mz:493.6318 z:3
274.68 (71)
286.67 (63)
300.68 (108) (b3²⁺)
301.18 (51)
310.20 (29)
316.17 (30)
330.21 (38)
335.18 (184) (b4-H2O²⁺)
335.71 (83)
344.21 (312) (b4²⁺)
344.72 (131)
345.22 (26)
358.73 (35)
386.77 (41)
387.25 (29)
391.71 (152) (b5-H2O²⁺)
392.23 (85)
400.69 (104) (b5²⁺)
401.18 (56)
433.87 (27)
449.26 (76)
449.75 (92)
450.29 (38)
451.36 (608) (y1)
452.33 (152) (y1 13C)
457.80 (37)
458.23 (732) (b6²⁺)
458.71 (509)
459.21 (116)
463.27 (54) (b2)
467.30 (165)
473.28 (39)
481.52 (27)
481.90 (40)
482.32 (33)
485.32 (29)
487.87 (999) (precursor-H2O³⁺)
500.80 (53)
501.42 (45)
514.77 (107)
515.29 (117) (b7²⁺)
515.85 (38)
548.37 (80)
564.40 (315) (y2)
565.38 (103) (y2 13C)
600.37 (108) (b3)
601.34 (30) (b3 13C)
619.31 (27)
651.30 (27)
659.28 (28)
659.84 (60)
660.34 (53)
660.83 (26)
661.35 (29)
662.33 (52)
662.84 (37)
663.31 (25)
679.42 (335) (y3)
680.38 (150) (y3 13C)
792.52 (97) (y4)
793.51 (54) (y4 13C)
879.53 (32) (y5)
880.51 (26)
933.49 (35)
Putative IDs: {"[TMTpro]-GTHSLDIK[TMTpro]": "confident, 99%"}
Modified residues: a TMTpro tag on the N-terminus and a TMTpro tag on K8; Chemical formula: C53[13C]14H113N13[15N]4O19; Share of listed intensity explained: 63%; Cleavages seen: 6 of 7; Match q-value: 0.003; Species: Homo sapiens; Observed mass: 1477.874 Da; Stretches of unproven order: G1-T2

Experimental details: The biological source of the sample is Homo sapiens. Sample conditions: strain: Ramos; material: cells; extract: streptavidin enrichment of probe-labelled proteins (protein-directed ABPP); method: TMT multiplex, MS3, Orbitrap; multiplexed conditions: DMSO or competitors FWG-1A, FWG-1B, FWG-2A, FWG-2B (50 µM, 3 h) followed by alkyne probes FWG-3A, FWG-3B, FWG-4A, FWG-4B (10 µM, 1 h); fraction: 07. Digestion: trypsin. Peptides were fragmented with CID. Expect fragment mass errors of up to 0.5 m/z.